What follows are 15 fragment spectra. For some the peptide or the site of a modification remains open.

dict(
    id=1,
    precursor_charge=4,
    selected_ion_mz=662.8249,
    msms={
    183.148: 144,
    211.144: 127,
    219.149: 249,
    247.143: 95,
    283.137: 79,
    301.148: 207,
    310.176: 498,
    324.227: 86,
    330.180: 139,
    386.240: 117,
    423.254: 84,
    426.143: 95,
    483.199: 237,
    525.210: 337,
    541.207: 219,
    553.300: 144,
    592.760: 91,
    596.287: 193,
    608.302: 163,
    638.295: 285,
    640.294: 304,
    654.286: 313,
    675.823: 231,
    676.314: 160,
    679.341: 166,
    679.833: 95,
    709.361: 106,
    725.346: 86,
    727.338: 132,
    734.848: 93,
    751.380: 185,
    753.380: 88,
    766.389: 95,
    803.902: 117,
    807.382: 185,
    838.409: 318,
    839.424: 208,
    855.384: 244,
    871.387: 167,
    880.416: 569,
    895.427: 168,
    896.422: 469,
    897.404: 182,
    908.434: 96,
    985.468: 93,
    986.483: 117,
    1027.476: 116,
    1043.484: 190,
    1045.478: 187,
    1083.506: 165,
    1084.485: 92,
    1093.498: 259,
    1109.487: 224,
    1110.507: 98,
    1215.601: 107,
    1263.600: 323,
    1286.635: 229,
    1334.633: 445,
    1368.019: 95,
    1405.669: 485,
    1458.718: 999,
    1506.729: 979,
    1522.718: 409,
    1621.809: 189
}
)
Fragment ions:
310.176 → y_2 +YK
423.254 → y_3 +L
871.387 → y_7
1109.487 → y_9 +TH
640.294 → y_11++ +GI
675.823 → y_12++ +A
1522.718 → y_14 +TA
1621.809 → y_15 +V
426.143 → b_3 +(+42.01)-DHM
525.210 → b_4 +V
638.295 → b_5 +L
751.380 → b_6 +L
880.416 → b_7 +E
1027.476 → b_8 +F
807.382 → y_7-CH4SO
1215.601 → y_11-CH4SO
608.302 → y_11-CH4SO++
1286.635 → y_12-CH4SO
1458.718 → y_14-CH4SO
301.148 → TAAG internal
Putative IDs:
1) (+42.01)-DHMVLLEFVTAAGITHGM(+15.99)DELYK, medium
Observed mass: 2647.270 Da

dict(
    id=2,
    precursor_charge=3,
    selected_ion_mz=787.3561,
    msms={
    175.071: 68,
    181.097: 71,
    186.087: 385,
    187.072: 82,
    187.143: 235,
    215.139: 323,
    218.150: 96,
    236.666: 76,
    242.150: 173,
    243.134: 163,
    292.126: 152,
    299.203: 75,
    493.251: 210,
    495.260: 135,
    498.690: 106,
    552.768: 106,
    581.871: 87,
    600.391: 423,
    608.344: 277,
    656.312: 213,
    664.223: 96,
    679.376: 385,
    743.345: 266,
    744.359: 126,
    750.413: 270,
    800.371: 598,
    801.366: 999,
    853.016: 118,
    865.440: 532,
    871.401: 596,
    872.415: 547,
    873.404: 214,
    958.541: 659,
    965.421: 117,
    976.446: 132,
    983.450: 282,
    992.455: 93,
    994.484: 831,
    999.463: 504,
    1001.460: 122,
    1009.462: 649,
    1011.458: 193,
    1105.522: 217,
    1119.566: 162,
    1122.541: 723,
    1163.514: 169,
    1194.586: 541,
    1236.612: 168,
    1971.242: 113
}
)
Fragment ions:
218.150 → y_2 +AK
495.260 → y_4 +NY
608.344 → y_5 +L
679.376 → y_6 +A
750.413 → y_7 +A
865.440 → y_8 +D
994.484 → y_9 +E
1122.541 → y_10 +Q
186.087 → b_2 +NA
664.223 → b_6
1105.522 → y_10-NH3
552.768 → y_10-H2O++
Putative IDs:
1) NASEM(+15.99)DFNAQIQEDAALNYAK via the M+1 peak, fairly high
Theoretical neutral mass: 2358.0434 Da | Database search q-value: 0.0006 | Observed mass: 2359.046 Da (M+1 peak)

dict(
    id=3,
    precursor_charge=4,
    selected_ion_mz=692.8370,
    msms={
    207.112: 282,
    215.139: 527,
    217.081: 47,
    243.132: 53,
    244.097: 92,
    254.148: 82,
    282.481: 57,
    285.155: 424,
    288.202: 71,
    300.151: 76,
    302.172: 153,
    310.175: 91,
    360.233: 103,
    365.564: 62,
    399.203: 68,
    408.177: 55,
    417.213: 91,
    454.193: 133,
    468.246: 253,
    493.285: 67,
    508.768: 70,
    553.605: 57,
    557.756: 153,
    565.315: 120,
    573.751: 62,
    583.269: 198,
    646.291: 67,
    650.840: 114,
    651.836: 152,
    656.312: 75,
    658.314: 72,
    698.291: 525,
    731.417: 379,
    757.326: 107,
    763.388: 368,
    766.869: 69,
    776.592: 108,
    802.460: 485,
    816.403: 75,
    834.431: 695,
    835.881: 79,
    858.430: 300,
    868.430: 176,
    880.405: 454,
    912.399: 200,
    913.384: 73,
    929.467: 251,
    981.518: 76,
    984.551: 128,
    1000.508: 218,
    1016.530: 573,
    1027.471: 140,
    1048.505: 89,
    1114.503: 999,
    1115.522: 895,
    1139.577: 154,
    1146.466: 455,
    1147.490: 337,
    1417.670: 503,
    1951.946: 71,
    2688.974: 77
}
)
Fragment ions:
360.233 → y_3 +GKR
399.203 → y_7++
868.430 → y_8 +A
981.518 → y_9 +I
1139.577 → y_11 +GT
651.836 → y_12++ +Y
1417.670 → y_13 +D
816.403 → y_15++ +TI
243.132 → b_2 +IE
300.151 → b_3 +G
215.139 → a_2
Putative IDs:
1) IEGAGMAFETETIDYGTIAHNADGKR via the M+1 peak, fairly high
Theoretical neutral mass: 2766.2919 Da | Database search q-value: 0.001 | Observed mass: 2767.319 Da (M+1 peak)

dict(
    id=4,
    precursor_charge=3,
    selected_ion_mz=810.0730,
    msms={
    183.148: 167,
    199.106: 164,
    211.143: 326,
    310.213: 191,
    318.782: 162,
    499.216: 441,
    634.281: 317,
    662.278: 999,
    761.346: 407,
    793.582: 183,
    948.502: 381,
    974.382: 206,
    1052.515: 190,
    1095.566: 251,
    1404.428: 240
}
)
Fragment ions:
948.502 → y_9
1095.566 → y_10 +F
499.216 → b_4
662.278 → b_5 +Y
761.346 → b_6 +V
634.281 → a_5
183.148 → LP-CO internal
211.143 → LP internal
310.213 → VLP internal
Putative IDs:
1) (+42.01)-LDNNYVLPFNTFTQEGVTVSK, low
Observed mass: 2427.197 Da

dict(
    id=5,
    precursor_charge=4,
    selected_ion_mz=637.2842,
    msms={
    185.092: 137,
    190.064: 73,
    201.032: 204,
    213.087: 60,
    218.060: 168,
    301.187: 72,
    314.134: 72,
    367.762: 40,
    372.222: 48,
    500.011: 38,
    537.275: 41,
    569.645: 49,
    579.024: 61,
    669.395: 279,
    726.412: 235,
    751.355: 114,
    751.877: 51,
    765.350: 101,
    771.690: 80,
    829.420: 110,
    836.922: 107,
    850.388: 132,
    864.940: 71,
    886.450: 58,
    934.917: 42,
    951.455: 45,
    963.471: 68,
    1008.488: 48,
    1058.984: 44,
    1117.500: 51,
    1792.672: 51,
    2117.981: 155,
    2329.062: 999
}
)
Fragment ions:
301.187 → y_3 +GPK
372.222 → y_4 +A
669.395 → y_7 +PTV
829.420 → y_8 +C(+57.02)
864.940 → y_16++
1008.488 → y_19++ +DGD
1058.984 → y_20++ +T
2329.062 → y_22 +PD
218.060 → b_2 +GC(+57.02)
190.064 → a_2
185.092 → PD-CO internal
213.087 → PD internal
314.134 → PDT internal
Putative IDs:
1) GC(+57.02)PDTDGDGIADKD(+57.02)DKC(+57.02)PTVAGPK, very low
2) GC(+57.02)PDTDGDGIADKDD(+57.02)KC(+57.02)PTVAGPK, very low
3) GC(+57.02)PDTDGDGIAD(+57.02)KDDKC(+57.02)PTVAGPK, very low
4) GC(+57.02)PDTDGDGIADKDDK(+57.02)C(+57.02)PTVAGPK, very low
Observed mass: 2545.108 Da

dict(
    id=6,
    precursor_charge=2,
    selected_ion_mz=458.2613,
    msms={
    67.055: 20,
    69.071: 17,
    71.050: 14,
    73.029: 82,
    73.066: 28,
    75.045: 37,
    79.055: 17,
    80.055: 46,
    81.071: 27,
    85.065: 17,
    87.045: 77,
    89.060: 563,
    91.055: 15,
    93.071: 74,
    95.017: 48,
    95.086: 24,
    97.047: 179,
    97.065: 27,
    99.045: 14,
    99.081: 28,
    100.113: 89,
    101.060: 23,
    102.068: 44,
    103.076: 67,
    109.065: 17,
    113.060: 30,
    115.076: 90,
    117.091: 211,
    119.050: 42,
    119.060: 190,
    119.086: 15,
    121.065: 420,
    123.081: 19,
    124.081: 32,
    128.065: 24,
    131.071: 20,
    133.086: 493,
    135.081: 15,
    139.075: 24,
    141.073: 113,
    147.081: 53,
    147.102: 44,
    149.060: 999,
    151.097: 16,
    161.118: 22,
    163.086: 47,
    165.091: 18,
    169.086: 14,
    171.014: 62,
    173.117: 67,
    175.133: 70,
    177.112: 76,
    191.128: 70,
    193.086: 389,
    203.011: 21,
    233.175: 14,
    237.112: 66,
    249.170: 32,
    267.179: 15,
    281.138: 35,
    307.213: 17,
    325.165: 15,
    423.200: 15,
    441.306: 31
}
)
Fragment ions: none made
Putative IDs:
1) VAVLEQEK, very low
Observed mass: 914.508 Da

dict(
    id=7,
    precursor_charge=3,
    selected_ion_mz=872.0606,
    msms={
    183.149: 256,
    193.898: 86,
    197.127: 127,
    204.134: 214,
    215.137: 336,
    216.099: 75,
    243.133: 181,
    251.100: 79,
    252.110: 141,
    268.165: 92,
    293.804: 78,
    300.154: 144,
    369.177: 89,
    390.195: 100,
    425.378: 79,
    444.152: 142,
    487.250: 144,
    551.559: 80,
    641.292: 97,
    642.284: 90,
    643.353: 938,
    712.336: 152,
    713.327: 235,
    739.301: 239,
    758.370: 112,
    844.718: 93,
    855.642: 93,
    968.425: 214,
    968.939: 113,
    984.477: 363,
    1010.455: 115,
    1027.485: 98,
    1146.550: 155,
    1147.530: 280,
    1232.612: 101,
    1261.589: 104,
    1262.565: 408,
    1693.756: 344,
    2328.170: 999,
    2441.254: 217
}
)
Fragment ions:
204.134 → y_2 +GK
390.195 → y_4 +AD
642.284 → y_6 +HN(+0.98)
713.327 → y_7 +A
984.477 → y_10 +GTI
1147.530 → y_11 +Y
1262.565 → y_12 +D
243.133 → b_2 +IE
300.154 → b_3 +G
215.137 → a_2
Putative IDs:
1) IEGAGM(+15.99)AFESETIDYGTIAHN(+0.98)ADGK, fairly high
Theoretical neutral mass: 2613.1541 Da | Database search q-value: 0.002 | Observed mass: 2613.160 Da

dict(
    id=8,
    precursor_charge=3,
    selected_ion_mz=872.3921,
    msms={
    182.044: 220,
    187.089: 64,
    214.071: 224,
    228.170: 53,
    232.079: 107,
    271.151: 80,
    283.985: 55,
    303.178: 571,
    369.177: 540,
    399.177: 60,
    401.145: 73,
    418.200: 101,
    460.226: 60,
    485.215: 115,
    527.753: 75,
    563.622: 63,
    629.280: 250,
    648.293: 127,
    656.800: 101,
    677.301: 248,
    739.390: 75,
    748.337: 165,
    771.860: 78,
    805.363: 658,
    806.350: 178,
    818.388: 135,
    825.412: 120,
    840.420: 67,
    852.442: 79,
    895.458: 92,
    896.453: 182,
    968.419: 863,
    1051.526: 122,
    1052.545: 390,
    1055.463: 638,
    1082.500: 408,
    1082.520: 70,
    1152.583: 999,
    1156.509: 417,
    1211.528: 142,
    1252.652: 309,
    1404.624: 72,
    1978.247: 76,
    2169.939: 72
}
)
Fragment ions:
303.178 → y_2 +QR
418.200 → y_3 +D
677.301 → y_5 +C(+57.02)V
748.337 → y_6 +A
805.363 → y_7 +G
968.419 → y_8 +Y
1055.463 → y_9 +S
1156.509 → y_10 +T
1404.624 → y_12 +TF
271.151 → b_2 +NR
629.280 → b_5 +PM(+15.99)N
485.215 → b_8++ +PEN
1082.500 → b_9 +I
1211.528 → b_10 +E
656.800 → b_11++ +T
648.293 → b_11-NH3++
771.860 → b_13-H2O++
Putative IDs:
1) NRPM(+15.99)NPENIETFTSYGAC(+57.02)VDQR, high
Theoretical neutral mass: 2614.1540 Da | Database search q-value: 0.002 | Observed mass: 2614.154 Da | Peptide ends: one end was not made by the enzyme

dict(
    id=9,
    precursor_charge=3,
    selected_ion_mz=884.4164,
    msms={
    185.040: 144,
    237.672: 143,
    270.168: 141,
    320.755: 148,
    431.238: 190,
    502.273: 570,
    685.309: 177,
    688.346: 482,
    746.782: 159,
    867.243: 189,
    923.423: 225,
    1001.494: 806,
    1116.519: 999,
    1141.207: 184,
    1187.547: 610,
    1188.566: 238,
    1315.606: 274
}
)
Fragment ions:
431.238 → y_3 +QQR
502.273 → y_4 +A
688.346 → y_5 +W
1001.494 → y_8 +GQQ
1116.519 → y_9 +N(+0.98)
1187.547 → y_10 +A
1315.606 → y_11 +Q
685.309 → y_12-NH3++
Putative IDs:
1) FKQDAANFQSQAQAN(+0.98)GQQWAQQR, fairly high
Theoretical neutral mass: 2650.2273 Da | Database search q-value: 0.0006 | Observed mass: 2650.227 Da

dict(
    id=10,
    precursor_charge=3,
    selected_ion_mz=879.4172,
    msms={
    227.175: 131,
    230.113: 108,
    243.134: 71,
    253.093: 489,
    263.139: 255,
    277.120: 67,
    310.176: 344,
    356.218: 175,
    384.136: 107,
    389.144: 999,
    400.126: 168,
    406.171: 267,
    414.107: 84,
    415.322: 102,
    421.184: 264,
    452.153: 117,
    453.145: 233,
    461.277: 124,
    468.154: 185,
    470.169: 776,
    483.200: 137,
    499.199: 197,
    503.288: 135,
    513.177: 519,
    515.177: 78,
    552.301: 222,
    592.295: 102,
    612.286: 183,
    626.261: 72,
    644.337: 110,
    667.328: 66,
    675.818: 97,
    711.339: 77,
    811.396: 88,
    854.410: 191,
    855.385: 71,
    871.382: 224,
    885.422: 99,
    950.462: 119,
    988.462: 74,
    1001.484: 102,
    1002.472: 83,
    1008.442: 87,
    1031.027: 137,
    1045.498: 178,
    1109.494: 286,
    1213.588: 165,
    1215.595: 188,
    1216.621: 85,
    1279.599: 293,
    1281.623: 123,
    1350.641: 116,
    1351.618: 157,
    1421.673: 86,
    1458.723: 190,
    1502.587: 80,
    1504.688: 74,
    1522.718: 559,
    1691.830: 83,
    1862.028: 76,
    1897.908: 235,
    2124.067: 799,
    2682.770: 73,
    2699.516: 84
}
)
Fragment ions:
310.176 → y_2 +YK
552.301 → y_4 +EL
667.328 → y_5 +D
871.382 → y_7 +GM(+15.99)
1008.442 → y_8 +H
1109.494 → y_9 +T
1279.599 → y_11 +GI
1350.641 → y_12 +A
675.818 → y_12++
1421.673 → y_13 +A
711.339 → y_13++
1522.718 → y_14 +T
811.396 → y_15++ +V
1897.908 → y_17 +EF
2124.067 → y_19 +LL
253.093 → b_2 +DH
384.136 → b_3 +M
513.177 → b_4 +E
626.261 → b_5 +L
1045.498 → y_9-CH4SO
1215.595 → y_11-CH4SO
1458.723 → y_14-CH4SO
227.175 → LL internal
243.134 → EL internal
277.120 → EF internal
356.218 → ELL internal
503.288 → LLEF internal
Putative IDs:
1) DHMELLEFVTAAGITHGM(+15.99)DELYK, medium
Observed mass: 2635.230 Da

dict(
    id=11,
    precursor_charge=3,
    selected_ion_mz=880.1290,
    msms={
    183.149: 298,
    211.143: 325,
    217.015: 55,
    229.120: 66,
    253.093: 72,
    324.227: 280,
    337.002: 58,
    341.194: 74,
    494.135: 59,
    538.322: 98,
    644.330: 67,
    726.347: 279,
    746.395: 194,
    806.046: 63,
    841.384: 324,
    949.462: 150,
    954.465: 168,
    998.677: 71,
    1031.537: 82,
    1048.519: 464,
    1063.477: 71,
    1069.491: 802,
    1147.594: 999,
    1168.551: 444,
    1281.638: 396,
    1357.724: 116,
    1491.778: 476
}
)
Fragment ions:
341.194 → y_3 +GHK
726.347 → y_7
841.384 → y_8 +D
954.465 → y_9 +L
1069.491 → y_10 +D
1168.551 → y_11 +V
1281.638 → y_12 +L
1491.778 → y_14 +PI
746.395 → y_14++
644.330 → b_6
949.462 → b_9 +FTG
1048.519 → b_10 +V
1147.594 → b_11 +V
1357.724 → b_13 +PI
183.149 → PI-CO internal
211.143 → PI internal
229.120 → DL internal
324.227 → PIL internal
538.322 → PILVD internal
Putative IDs:
1) SKGEELFTGVVPILVDLDGDVNGHK, low
Observed mass: 2637.365 Da

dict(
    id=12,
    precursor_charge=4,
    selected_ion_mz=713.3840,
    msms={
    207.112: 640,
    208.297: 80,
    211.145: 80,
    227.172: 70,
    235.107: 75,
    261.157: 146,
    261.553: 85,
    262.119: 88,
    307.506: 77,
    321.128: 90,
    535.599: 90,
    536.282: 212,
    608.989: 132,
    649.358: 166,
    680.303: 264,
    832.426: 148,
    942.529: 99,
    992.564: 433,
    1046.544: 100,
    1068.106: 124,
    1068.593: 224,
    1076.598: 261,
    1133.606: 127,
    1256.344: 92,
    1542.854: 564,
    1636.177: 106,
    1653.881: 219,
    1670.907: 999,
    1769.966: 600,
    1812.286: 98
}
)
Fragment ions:
261.157 → y_3 +GGK
536.282 → y_5 +FQ
649.358 → y_6 +I
1542.854 → y_13
1670.907 → y_14 +Q
1769.966 → y_15 +V
992.564 → y_17++ +TL
1076.598 → y_19++ +PA
1133.606 → y_20++ +N
235.107 → b_2 +AY
1653.881 → y_14-NH3
1068.106 → y_19-NH3++
680.303 → b_6-H2O
207.112 → a_2
211.145 → PI internal
227.172 → IL internal
262.119 → FN internal
Putative IDs:
1) AYTTFNPATLVQNWNRPILIFQGGK via the M+1 peak, fairly high
Theoretical neutral mass: 2848.5024 Da | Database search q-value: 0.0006 | Observed mass: 2849.507 Da (M+1 peak)

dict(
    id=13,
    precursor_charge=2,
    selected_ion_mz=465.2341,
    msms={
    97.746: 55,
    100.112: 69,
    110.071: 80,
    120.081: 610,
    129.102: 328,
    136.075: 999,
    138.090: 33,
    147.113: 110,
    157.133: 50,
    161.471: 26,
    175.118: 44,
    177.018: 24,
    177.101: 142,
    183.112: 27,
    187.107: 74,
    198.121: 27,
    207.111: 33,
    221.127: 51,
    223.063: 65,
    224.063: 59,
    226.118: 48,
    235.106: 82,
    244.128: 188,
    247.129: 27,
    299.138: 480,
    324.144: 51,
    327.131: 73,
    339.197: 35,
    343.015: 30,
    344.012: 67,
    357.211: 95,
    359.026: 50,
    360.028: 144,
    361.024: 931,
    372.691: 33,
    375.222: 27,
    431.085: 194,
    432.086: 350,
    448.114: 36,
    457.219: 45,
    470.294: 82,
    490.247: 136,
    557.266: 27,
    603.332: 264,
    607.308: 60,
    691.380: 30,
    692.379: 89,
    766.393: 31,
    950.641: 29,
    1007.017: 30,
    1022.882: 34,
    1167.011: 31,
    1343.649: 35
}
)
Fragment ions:
247.129 → y_2 +LD
375.222 → y_3 +K
490.247 → y_4 +N(+0.98)
603.332 → y_5 +I
766.393 → y_6 +Y
327.131 → b_2 +YY
357.211 → y_3-H2O
299.138 → a_2
470.294 → IN(+0.98)KL internal
136.075 → imm Y
Putative IDs:
1) YYIN(+0.98)KLD, fairly high
Theoretical neutral mass: 928.4542 Da | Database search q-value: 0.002 | Observed mass: 928.454 Da

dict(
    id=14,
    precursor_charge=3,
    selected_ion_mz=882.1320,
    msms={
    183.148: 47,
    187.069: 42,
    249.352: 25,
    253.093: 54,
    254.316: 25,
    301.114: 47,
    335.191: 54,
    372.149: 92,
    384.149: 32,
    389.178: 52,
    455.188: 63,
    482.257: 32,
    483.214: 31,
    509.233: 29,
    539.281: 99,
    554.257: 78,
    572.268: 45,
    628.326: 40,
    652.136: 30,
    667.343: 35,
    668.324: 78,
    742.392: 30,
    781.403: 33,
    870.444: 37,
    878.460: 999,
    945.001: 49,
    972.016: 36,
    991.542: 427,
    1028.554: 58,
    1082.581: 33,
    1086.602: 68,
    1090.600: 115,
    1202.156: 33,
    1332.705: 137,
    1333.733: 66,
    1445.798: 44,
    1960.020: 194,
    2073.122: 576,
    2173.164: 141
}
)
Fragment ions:
335.191 → y_3 +STK
482.257 → y_4 +F
539.281 → y_5 +G
668.324 → y_6 +E
781.403 → y_7 +L
878.460 → y_8 +P
991.542 → y_9 +L
1090.600 → y_10 +V
1332.705 → y_12 +NQ
1445.798 → y_13 +I
945.001 → y_17++
1960.020 → y_18 +A
2073.122 → y_19 +L
1086.602 → y_20++ +V
187.069 → b_2 +AN(+0.98)
372.149 → b_4 +GQ
572.268 → b_6 +TV
972.016 → y_18-NH3++
1028.554 → y_19-NH3++
455.188 → b_5-H2O
554.257 → b_6-H2O
667.343 → b_7-H2O
301.114 → N(+0.98)GQ internal
Putative IDs:
1) AN(+0.98)GQTVLAEGEKINQVLPLEGFSTK, fairly high
Theoretical neutral mass: 2643.3756 Da | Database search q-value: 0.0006 | Observed mass: 2643.374 Da

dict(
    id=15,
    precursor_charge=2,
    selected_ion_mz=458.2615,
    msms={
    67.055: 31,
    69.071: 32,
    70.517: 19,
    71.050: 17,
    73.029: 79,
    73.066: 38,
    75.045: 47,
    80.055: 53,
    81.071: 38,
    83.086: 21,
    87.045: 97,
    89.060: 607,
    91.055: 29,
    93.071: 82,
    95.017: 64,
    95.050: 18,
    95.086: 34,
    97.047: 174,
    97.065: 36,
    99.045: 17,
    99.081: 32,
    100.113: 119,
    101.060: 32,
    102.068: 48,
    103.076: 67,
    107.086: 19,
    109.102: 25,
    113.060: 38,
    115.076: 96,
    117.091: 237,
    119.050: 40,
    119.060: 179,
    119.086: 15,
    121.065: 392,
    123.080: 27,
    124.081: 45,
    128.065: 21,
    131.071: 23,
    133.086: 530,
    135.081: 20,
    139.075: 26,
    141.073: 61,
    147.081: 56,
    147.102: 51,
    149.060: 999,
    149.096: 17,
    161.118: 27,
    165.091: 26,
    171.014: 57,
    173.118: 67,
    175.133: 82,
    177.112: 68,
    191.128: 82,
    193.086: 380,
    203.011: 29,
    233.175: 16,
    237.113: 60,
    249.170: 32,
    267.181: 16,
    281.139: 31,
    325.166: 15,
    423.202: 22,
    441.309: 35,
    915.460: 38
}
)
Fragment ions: none made
Putative IDs:
1) VIIGAGIGES, low
Observed mass: 914.508 Da

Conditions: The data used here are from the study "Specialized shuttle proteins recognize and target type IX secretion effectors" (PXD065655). Source species: Flavobacterium johnsoniae. The proteins had been digested by trypsin. These spectra were measured on Q Exactive Plus. Where isotope peaks gave a fragment's charge, it was converted to its singly charged m/z.